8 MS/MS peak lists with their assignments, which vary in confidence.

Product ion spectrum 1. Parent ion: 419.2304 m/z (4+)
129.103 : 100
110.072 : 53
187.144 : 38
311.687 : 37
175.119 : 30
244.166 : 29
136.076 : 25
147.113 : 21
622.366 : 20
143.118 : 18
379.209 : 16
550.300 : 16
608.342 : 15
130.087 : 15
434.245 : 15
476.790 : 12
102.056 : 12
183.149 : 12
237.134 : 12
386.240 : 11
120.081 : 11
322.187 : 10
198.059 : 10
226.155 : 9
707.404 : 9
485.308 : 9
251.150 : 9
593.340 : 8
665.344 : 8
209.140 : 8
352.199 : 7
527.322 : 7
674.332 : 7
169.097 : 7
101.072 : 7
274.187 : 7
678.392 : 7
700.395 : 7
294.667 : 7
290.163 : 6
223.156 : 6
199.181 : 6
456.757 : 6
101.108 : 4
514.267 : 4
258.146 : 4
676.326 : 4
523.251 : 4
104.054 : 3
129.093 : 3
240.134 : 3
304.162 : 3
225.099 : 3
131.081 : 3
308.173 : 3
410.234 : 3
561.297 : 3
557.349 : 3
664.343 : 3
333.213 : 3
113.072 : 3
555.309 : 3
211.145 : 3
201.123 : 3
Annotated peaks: 175.12 [y1 +R], 304.16 [y2 +E], 561.30 [y4 +EK], 676.33 [y5 +D], 258.15 [b2 +KE], 527.32 [b5 +VVA], 240.13 [b2-H2O], 101.11 [a1], 102.06 [Imm-E]
Best candidate: KEVVAVVNGTDEKER isolated at M+1
Assignment confidence: tentative
Could also be: KEVVAVVN(+0.98)GTDEKER [doubtful]

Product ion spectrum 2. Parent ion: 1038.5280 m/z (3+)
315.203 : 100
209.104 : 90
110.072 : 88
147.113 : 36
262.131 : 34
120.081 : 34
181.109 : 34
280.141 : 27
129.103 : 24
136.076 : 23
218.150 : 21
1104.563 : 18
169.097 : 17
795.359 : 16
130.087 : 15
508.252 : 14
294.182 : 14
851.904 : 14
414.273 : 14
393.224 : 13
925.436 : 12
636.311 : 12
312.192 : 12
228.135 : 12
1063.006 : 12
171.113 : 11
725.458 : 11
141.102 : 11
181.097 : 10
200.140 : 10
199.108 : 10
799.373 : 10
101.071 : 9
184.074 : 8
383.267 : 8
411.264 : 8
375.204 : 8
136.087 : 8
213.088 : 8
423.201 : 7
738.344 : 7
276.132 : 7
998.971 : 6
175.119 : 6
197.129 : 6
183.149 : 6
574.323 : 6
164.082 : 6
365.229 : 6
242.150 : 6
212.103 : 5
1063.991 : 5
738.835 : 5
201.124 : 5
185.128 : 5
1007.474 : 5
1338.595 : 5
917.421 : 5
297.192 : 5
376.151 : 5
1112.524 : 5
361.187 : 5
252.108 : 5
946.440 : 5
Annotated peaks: 147.11 [y1 +K], 218.15 [y2 +A], 315.20 [y3 +P], 414.27 [y4 +V], 725.46 [y7 +PTL], 209.10 [b2 +HA], 280.14 [b3 +A], 393.22 [b4 +I], 508.25 [b5 +D], 636.31 [b7 +GA], 799.37 [b8 +Y], 946.44 [b9 +F], 738.34 [b14^2], 795.36 [b15^2 +N], 851.90 [b16^2 +I], 925.44 [b17^2 +F], 998.97 [b18^2 +F], 1063.01 [b19^2 +Q], 1112.52 [b20^2 +V], 129.10 [y1-H2O], 130.09 [y1-NH3], 200.14 [y2-H2O], 201.12 [y2-NH3], 297.19 [y3-H2O], 262.13 [b3-H2O], 181.11 [a2], 365.23 [a4], 141.10 [int PA-CO], 169.10 [int PA], 171.11 [int PT-CO], 181.10 [int PT-H2O], 185.13 [int AI], 197.13 [int VP], 199.11 [int PT], 228.14 [int NI], 252.11 [int HN], 276.13 [int FQ], 294.18 [int PTL-H2O], 312.19 [int PTL], 375.20 [int NIF], 411.26 [int PTLV], 423.20 [int FFQ], 101.07 [Imm-Q], 110.07 [Imm-H], 120.08 [Imm-F], 136.08 [Imm-Y]
Best candidate: HAAIDGAYFGTSFHNIFFQVYPTLVPAK isolated at M+2
Assignment confidence: confident
Species: Neurospora crassa | Stretches of unproven order: H1-A2, G6-A7, G10-H14, P22-L24

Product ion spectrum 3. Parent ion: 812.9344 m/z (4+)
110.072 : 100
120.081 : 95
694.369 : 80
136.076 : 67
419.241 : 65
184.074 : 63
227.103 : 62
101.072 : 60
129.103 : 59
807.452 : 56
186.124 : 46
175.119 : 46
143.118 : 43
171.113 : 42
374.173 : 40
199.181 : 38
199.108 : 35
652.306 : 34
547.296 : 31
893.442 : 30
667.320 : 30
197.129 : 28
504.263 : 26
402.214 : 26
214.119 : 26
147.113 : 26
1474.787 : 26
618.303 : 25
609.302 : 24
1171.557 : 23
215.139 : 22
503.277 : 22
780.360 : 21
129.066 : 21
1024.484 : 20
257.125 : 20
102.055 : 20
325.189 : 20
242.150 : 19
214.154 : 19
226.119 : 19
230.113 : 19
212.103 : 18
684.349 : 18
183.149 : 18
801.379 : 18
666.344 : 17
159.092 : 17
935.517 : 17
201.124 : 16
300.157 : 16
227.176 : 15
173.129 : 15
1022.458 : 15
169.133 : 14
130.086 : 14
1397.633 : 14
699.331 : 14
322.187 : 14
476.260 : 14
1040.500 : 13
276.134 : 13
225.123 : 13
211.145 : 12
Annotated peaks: 175.12 [y1 +R], 322.19 [y2 +F], 419.24 [y3 +P], 547.30 [y4 +Q], 694.37 [y5 +F], 807.45 [y6 +L], 935.52 [y7 +Q], 1474.79 [y13], 242.15 [b2 +QL], 684.35 [b6], 402.21 [y3-NH3], 225.12 [b2-NH3], 503.28 [b5-H2O], 504.26 [b5-NH3], 666.34 [b6-H2O], 667.32 [b6-NH3], 1022.46 [b9-NH3], 618.30 [b11-H2O^2], 101.07 [a1], 214.15 [a2], 129.07 [int GA], 143.12 [int VA-CO], 171.11 [int VA], 173.13 [int TV-CO], 186.12 [int VN-CO], 197.13 [int LT-H2O], 199.11 [int PE-CO], 201.12 [int TV], 212.10 [int TQ-H2O], 214.12 [int VN], 215.14 [int LT], 226.12 [int QP], 227.10 [int PE], 230.11 [int TQ], 276.13 [int FQ], 325.19 [int PGAV], 102.06 [Imm-E], 110.07 [Imm-H], 120.08 [Imm-F], 136.08 [Imm-Y]
Best candidate: QLAAHYPEELTVVALHPGAVNTQLFQPFR isolated at M+2
Assignment confidence: fairly confident
Species: Neurospora crassa | Stretches of unproven order: Q1-L2, A3-Y6, P7-H16, P17-T22

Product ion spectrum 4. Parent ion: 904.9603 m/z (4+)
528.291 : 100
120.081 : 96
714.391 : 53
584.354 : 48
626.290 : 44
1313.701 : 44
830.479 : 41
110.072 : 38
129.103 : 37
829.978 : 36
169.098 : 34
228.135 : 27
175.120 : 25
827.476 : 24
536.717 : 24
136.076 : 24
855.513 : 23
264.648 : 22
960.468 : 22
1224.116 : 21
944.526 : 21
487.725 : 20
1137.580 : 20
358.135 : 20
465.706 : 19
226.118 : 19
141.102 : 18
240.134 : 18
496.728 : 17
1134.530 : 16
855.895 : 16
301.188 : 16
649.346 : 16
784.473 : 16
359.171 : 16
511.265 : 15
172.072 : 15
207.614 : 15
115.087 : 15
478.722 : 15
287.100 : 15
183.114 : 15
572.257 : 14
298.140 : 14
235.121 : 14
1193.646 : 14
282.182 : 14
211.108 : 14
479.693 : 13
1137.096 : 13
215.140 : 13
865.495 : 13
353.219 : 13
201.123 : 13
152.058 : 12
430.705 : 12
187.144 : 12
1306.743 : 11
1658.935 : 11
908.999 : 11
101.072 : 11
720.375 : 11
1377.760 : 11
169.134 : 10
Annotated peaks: 584.35 [y5], 784.47 [y7 +SL], 855.51 [y8 +A], 1193.65 [y11 +NSH], 1306.74 [y12 +L], 1377.76 [y13 +A], 1658.94 [y16 +PAL], 829.98 [y16^2], 865.50 [y17^2 +A], 909.00 [y18^2 +S], 944.53 [y19^2 +A], 228.14 [b2 +IN], 129.10 [y1-H2O], 211.11 [b2-NH3], 855.90 [b16-H2O^2], 240.13 [int APA], 282.18 [int PAL], 287.10 [int NGD], 298.14 [int PAE], 353.22 [int APAL], 358.14 [int NGDA], 101.07 [Imm-Q], 110.07 [Imm-H], 830.48 [y16^2+i]
Best candidate: INGDAPSRPQT(+79.97)PAETLASAPALALNSHASLPSRPK isolated at M+1
Assignment confidence: doubtful
Could also be: INGDAPSRPQTPAET(+79.97)LASAPALALNSHASLPSRPK isolated at M+1 [doubtful]; INGDAPS(+79.97)RPQTPAETLASAPALALNSHASLPSRPK isolated at M+1 [doubtful]
Species: Neurospora crassa

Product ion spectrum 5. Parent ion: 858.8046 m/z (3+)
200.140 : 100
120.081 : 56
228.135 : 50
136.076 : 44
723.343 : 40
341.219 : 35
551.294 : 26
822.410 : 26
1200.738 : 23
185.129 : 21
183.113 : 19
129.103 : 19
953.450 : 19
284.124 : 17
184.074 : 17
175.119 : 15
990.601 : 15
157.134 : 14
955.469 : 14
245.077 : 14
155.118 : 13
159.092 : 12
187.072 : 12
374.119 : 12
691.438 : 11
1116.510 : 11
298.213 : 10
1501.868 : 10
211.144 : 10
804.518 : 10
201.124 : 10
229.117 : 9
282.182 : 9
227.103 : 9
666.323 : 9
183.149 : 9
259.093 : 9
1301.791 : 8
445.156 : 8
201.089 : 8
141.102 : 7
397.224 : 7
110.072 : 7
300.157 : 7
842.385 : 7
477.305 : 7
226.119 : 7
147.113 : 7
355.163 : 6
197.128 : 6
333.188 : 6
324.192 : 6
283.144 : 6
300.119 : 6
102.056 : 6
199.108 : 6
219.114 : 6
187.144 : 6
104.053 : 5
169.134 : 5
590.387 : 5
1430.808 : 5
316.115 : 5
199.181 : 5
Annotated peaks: 147.11 [y1 +K], 477.31 [y4 +TTK], 590.39 [y5 +L], 691.44 [y6 +T], 804.52 [y7 +L], 990.60 [y8 +W], 1200.74 [y10 +PI], 1301.79 [y11 +T], 1501.87 [y13 +AE], 228.14 [b2 +NL], 341.22 [b3 +L], 129.10 [y1-H2O], 324.19 [b3-NH3], 200.14 [a2], 298.21 [int LLA], 300.16 [int LAD], 316.12 [int ADE], 374.12 [int DEE], 397.22 [int PIW], 445.16 [int ADEE], 102.06 [Imm-E], 159.09 [Imm-W]
Best candidate: NLLADEESTVAETPIWLTLTTKK isolated at M+1
Assignment confidence: fairly confident
Species: Neurospora crassa | Stretches of unproven order: N1-L2, A4-V10, A11-E12, P14-I15, T20-K22

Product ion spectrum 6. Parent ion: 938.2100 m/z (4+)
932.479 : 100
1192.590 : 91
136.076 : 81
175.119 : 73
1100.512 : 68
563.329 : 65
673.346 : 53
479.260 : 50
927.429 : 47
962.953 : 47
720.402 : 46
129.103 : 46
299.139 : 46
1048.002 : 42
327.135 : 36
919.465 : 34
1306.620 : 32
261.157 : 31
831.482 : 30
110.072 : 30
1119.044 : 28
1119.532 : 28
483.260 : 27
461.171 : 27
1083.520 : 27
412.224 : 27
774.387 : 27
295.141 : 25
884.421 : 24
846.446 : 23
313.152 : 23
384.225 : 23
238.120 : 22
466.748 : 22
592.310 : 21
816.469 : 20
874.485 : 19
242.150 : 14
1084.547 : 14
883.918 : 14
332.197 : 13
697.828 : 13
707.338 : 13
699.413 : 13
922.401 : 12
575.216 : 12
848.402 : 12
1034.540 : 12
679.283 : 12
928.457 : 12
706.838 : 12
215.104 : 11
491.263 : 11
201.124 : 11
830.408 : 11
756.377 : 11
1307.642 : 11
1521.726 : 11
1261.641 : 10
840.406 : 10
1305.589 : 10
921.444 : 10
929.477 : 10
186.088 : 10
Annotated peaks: 175.12 [y1 +R], 491.26 [y4 +SQT], 592.31 [y5 +T], 720.40 [y6 +K], 932.48 [y8 +PD], 466.75 [y8^2], 1192.59 [y10 +PY], 1306.62 [y11 +N], 1521.73 [y13 +SQ], 840.41 [y15^2 +SA], 883.92 [y16^2 +S], 927.43 [y17^2 +S], 962.95 [y18^2 +A], 1048.00 [y20^2 +GL], 1083.52 [y21^2 +A], 1119.04 [y22^2 +A], 327.14 [b2 +YY], 1100.51 [b11], 706.84 [b15^2], 756.38 [b16^2 +V], 697.83 [b15-H2O^2], 299.14 [a2], 242.15 [int VAA], 313.15 [int PGTG], 483.26 [int PGTGVA], 110.07 [Imm-H], 136.08 [Imm-Y], 707.34 [b15^2+i], 884.42 [y16^2+i]
Best candidate: YYTPPHAAAGAPGTGVAAGLASSSASQNPYPDKTSQTR isolated at M+2
Assignment confidence: fairly confident
Species: Neurospora crassa | Stretches of unproven order: T3-A11, P12-G15, G19-L20, S24-A25, S26-Q27, P29-Y30, P31-D32, S35-T37

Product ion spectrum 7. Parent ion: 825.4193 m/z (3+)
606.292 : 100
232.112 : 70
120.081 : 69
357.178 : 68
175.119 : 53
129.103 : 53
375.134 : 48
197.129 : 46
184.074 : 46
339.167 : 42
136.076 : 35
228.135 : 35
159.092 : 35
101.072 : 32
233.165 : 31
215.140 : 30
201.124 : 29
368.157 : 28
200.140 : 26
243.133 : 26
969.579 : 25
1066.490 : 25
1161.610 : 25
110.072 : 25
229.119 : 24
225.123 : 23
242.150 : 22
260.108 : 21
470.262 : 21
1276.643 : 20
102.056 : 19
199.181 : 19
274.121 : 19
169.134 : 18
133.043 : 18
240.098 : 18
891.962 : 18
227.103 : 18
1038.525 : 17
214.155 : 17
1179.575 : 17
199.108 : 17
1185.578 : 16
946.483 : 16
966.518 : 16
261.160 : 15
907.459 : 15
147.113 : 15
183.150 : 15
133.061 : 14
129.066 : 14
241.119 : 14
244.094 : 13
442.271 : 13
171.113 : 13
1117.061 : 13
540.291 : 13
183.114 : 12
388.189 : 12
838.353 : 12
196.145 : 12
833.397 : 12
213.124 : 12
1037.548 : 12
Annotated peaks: 175.12 [y1 +R], 833.40 [y7], 946.48 [y8 +L], 1161.61 [y10 +SK], 1276.64 [y11 +N(+0.98)], 260.11 [b2 +C(+57.02)V], 375.13 [b3 +D], 133.04 [a1], 232.11 [a2], 101.07 [Imm-Q], 102.06 [Imm-E]
Best candidate: C(+57.02)VDILQDILQN(+0.98)SKLEESAIER
Assignment confidence: leaning

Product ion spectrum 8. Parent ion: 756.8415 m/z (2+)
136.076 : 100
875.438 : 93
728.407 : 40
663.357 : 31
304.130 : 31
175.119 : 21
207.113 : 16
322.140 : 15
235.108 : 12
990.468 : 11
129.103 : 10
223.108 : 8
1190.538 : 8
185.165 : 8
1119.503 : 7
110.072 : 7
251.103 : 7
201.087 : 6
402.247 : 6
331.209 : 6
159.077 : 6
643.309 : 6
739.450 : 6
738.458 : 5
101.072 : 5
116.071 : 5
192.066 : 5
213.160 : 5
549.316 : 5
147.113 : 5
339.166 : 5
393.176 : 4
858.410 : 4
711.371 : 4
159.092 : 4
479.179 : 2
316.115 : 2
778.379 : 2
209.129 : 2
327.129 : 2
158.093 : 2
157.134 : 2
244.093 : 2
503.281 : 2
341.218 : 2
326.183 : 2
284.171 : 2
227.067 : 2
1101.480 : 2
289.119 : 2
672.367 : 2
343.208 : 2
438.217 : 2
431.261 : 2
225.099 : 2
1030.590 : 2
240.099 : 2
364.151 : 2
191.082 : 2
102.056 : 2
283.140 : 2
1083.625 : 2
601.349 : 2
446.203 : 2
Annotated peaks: 175.12 [y1 +R], 331.21 [y3 +GV], 402.25 [y4 +A], 549.32 [y5 +F], 663.36 [y6 +N], 778.38 [y7 +D], 875.44 [y8 +P], 438.22 [y8^2], 990.47 [y9 +D], 1119.50 [y10 +E], 1190.54 [y11 +A], 159.08 [b2 +AS], 322.14 [b3 +Y], 393.18 [b4 +A], 158.09 [y1-NH3], 858.41 [y8-NH3], 1101.48 [y10-H2O], 304.13 [b3-H2O], 201.09 [int AE], 207.11 [int YA-CO], 223.11 [int SY-CO], 235.11 [int YA], 251.10 [int SY], 316.12 [int AED], 327.13 [int PDN], 364.15 [int YAE], 479.18 [int YAED], 102.06 [Imm-E], 136.08 [Imm-Y]
Best candidate: ASYAEDPDNFAGVR isolated at M+1
Assignment confidence: confident
Species: Neurospora crassa | Stretches of unproven order: A1-S2, G12-V13

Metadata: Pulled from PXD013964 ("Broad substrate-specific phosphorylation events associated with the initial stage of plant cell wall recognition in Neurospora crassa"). The sample analysed here came from Neurospora crassa. Proteolysis: trypsin. Mass spectrometer used: Q Exactive.